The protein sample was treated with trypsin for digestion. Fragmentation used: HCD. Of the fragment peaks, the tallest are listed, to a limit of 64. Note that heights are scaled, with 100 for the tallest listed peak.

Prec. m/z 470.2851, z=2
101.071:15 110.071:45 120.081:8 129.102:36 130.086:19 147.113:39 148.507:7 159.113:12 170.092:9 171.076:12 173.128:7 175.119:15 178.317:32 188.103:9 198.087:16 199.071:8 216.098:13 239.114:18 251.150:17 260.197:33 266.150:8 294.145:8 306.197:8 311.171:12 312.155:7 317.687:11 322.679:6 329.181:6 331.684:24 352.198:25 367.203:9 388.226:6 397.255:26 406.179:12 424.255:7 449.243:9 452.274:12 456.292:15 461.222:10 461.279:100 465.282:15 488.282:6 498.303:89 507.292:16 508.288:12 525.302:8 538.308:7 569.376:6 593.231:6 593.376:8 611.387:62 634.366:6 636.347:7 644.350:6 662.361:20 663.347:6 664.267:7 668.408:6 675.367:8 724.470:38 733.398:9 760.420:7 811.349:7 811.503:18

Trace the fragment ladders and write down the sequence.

Precursor m/z 470.2851 at 2+ works out to 938.556 Da neutral mass.

From the C-terminus, the y series, with water plus one proton (19.018) as its origin:
y1 147.113: +128.095 = K
y2 260.197: +113.084 = L/I
y3 397.255: +137.058 = H
y4 498.303: +101.048 = T
y5 611.387: +113.084 = L/I
y6 724.470: +113.083 = L/I
y7 811.503: +87.033 = S
Final y -> MH+: 128.06 = Q

b series, reading in from the N-terminus, initial value a proton (1.007):
b2 216.098: +215.091 = a gap consistent with N + T, or Q + S
b3 329.181: +113.083 = L/I

The spectrum matches QSLLTHLK, whose calculated mass is 938.555 Da. The mass differences alone cannot distinguish L from I.

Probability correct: 99%
Labelled peaks: precursor-H2O++ 461.28, y4 498.30, y5 611.39, H immonium 110.07, y1 147.11, y6 724.47, y1-H2O 129.10, y2 260.20, y3 397.26, LTH internal 352.20, b6-H2O++ 331.68, b6-H2O 662.36, y1-NH3 130.09, y7 811.50, TH internal 239.11, HL internal 251.15, b2-H2O 198.09, a1 101.07, LLTH internal 465.28, b2 216.10, b3-H2O 311.17, a2 188.10, b5-H2O 525.30, y5-H2O 593.38, b2-NH3 199.07, y5++ 306.20, b4-H2O 424.26, b3-NH3 312.16, b3 329.18, b6-NH3 663.35, b7-H2O++ 388.23